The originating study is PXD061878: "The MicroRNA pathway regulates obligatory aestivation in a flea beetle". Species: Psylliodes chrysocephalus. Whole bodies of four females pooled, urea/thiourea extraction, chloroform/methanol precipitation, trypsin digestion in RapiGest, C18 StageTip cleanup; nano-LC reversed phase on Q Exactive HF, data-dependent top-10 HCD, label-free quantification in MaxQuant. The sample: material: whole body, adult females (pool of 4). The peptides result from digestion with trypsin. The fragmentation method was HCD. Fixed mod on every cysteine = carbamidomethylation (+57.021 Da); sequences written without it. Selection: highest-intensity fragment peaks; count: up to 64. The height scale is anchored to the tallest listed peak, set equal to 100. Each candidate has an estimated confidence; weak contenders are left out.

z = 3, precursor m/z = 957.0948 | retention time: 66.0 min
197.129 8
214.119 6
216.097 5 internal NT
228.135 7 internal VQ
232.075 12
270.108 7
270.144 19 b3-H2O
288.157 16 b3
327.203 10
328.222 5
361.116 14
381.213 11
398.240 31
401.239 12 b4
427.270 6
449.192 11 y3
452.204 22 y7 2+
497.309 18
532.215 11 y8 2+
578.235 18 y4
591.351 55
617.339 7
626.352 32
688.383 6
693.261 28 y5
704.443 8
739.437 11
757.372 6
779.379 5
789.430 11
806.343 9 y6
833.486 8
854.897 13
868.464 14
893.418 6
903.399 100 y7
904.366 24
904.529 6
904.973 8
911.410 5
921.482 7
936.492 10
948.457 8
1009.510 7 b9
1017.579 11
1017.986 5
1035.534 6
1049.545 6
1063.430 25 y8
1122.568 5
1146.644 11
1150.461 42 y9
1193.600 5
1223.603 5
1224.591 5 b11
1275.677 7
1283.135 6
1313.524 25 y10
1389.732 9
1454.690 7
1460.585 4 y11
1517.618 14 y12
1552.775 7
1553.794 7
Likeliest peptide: SSLLYNTMVQSQGFYSCPIDENCR 0.99
Elemental formula: C121H185N33O42S3
Monoisotopic mass: 2868.2517 Da
Precursor error: +3.8 ppm
Matched intensity: 45%
Bond coverage: 14 of 23
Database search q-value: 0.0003
Protein match: phosphoserine transaminase (PSYICH_LOCUS8318, A0A9P0G9T0)
Organism: Psylliodes chrysocephalus